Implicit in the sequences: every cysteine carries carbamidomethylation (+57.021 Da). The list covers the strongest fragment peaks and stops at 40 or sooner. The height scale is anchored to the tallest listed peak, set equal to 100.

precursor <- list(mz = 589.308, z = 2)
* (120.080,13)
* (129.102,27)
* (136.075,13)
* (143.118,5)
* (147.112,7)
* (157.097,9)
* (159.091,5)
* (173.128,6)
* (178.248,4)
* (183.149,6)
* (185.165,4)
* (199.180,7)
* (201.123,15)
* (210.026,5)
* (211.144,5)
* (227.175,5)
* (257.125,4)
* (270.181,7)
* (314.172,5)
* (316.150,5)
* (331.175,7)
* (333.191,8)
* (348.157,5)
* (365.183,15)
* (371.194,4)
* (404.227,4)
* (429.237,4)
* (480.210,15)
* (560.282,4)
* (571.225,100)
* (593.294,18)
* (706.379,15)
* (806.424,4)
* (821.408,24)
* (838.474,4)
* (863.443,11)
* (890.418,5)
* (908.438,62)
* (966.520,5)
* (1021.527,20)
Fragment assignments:
a2+: 129.10
y1+: 147.11
b2+: 157.10
imm. W: 159.09
IS-CO internal: 173.13
IL-CO internal: 199.18
IS internal: 201.12
IL internal: 227.18
b3+: 270.18
ISD internal: 316.15
y2-NH3+: 348.16
y2+: 365.18
ISDI internal: 429.24
y3+: 480.21
y4+: 593.29
y5+: 706.38
y6+: 821.41
y7-H2O+: 890.42
y7+: 908.44
y8+: 1021.53
What it could be:
  GVISDILDW(+31.99)K | 0.90
Intensity explained: 56%
Cleavages seen: 8 of 9
Neutral mass: 1176.601 Da
Order not shown by the fragments: G1-V2

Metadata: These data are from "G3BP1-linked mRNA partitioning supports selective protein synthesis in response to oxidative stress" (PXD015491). organism=Homo sapiens. Sample details: strain: PC-3; material: cells; extract: streptavidin pull-down of APEX-biotinylated proteins; silac mix: light empty-vector APEX control and heavy APEX-G3BP1. Peptides were generated by digestion with trypsin. For these measurements the instrument was Orbitrap Fusion Lumos and fragmentation was done by HCD.